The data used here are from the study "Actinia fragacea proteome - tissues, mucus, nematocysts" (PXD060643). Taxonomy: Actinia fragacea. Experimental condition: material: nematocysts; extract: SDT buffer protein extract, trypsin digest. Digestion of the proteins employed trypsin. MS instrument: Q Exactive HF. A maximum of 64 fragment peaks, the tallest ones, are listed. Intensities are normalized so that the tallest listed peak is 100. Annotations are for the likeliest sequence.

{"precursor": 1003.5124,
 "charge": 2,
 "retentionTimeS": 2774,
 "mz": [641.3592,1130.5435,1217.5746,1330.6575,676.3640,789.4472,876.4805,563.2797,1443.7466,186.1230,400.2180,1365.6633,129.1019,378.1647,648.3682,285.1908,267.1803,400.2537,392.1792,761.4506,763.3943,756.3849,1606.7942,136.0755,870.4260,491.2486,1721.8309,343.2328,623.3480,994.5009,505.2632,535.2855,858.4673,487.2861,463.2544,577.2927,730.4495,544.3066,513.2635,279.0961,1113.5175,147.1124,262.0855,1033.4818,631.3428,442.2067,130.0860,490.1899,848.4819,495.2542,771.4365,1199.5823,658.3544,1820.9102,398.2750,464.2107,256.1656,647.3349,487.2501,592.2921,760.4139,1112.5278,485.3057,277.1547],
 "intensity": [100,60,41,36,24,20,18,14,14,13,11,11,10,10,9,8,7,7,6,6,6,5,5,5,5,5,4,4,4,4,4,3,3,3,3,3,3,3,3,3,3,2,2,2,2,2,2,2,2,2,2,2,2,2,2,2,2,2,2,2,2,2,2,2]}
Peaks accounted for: -
Peptide call: no confident match
Measured neutral mass: 2005.010 Da